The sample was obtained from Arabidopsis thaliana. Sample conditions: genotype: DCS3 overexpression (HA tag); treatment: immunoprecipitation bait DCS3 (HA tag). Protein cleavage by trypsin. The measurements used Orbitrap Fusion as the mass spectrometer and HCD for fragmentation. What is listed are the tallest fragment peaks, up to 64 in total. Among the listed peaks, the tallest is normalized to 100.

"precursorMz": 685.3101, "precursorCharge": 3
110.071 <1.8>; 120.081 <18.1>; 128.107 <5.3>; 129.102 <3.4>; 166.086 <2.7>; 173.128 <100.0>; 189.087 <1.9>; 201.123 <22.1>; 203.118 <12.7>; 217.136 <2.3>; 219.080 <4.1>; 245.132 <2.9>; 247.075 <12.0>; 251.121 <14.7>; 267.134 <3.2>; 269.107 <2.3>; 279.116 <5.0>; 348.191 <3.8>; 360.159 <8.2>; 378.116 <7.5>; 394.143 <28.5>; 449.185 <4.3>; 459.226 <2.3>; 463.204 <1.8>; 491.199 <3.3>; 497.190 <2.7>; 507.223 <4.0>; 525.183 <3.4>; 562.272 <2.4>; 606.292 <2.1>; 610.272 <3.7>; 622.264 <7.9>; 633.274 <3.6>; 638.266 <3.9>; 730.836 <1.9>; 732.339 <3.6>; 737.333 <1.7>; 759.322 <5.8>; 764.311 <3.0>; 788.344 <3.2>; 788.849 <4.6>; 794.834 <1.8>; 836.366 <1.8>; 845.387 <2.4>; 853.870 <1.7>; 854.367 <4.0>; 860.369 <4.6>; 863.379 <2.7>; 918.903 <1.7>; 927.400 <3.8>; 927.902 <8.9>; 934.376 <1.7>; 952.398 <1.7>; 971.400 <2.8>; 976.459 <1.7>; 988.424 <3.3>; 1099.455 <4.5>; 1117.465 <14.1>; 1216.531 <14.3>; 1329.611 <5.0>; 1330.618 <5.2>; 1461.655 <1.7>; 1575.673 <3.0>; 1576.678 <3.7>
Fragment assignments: 166.086 (y(1) +F) | 267.134 (y(2) +T) | 622.264 (y(5) +HMS) | 759.322 (y(6) +H) | 860.369 (y(7) +T) | 988.424 (y(8) +Q) | 1117.465 (y(9) +E) | 1216.531 (y(10) +V) | 1329.611 (y(11) +L) | 730.836 (y(12)^2 +M) | 1575.673 (y(13) +D) | 788.344 (y(13)^2) | 853.870 (y(14)^2 +M) | 927.400 (y(15)^2 +F) | 201.123 (b(2) +TV) | 348.191 (b(3) +F) | 971.400 (y(8)-NH3) | 1099.455 (y(9)-H2O) | 918.903 (y(15)-NH3^2) | 173.128 (a(2)) | 189.087 (internal ST) | 217.136 (internal ML-CO) | 219.080 (internal MS) | 245.132 (internal ML) | 247.075 (internal MD) | 251.121 (internal FM-CO) | 269.107 (internal HM) | 279.116 (internal FM) | 360.159 (internal DML) | 378.116 (internal MDM) | 394.143 (internal FMD) | 459.226 (internal DMLV) | 491.199 (internal MDML) | 525.183 (internal FMDM) | 110.071 (imm H) | 120.081 (imm F) | 788.849 (y(13)^2 13C) | 1330.618 (y(11) 13C) | 1576.678 (y(13) 13C)
Top hit: TVFMDMLVEQTHHMSTF
Est. probability: 0.99
Competing matches: n/a
Elemental formula: C90H136N22O27S3
Precursor mass error: -1.1 ppm
Bonds covered: 13 of 16
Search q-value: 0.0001
Neutral mass: 2052.908 Da
Order not fixed by the main ion series: T1-V2, H13-S15